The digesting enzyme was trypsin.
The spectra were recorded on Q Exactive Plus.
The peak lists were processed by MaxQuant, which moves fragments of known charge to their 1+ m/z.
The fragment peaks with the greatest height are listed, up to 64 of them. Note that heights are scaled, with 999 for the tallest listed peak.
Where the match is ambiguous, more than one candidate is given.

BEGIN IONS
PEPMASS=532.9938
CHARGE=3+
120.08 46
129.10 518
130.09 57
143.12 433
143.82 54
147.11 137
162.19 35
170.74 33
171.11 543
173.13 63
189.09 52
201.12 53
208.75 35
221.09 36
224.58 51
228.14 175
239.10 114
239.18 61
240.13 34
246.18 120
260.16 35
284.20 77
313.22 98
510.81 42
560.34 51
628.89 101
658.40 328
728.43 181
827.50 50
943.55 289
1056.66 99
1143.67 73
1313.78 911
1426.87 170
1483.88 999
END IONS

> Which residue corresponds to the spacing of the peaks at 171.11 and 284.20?
The residue mass of leucine or isoleucine (L/I) is 113.08, which matches the gap of 113.09.

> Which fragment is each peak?
147.11 y1, 246.18 y2, 560.34 y5, 728.43 y7, 943.55 y9, 1143.67 y11, 628.89 y12^2, 1313.78 y13, 1426.87 y14, 1483.88 y15, 171.11 b2, 284.20 b3, 129.10 y1-18, 130.09 y1-17, 510.81 b11-17^2, 143.12 a2, 173.13 int LS-28, 201.12 int LS, 228.14 int GLG

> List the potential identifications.
IGLGLSLSKAPGEKVK
Probability correct: 99%